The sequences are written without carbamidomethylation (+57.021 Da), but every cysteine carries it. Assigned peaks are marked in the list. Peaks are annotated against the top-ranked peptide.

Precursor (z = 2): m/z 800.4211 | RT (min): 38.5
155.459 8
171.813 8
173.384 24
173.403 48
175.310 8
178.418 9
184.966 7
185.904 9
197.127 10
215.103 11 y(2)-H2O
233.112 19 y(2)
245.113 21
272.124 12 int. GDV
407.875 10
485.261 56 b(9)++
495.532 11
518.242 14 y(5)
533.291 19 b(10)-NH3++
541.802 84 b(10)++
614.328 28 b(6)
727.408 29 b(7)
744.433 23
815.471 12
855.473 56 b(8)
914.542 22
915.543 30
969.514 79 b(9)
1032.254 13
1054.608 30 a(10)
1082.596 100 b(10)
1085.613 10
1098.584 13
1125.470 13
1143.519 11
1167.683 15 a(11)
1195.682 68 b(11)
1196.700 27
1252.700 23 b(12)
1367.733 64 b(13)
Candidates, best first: {"RIAGSELQNLLGDVD": "confident, 99%"}
Molecular formula: C67H114N20O25
Theoretical neutral mass: 1598.8264 Da
Backbone bonds with an ion: 8 of 14
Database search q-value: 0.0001
Protein match: Proteasome subunit alpha 2 (prcA2, A0A0D8FY35)
Organism: Ferrimicrobium acidiphilum
Measured neutral mass: 1598.828 Da

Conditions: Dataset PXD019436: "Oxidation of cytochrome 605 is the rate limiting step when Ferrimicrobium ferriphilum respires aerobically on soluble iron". Sample species: Ferrimicrobium acidiphilum DSM 19497. Conditions of this sample: run type: fraction series; strain: DSM 19497; material: cells; fraction: basic reverse phase fraction 09. The proteins underwent trypsin digestion. Fragmentation by HCD; spectra measured on Orbitrap Fusion.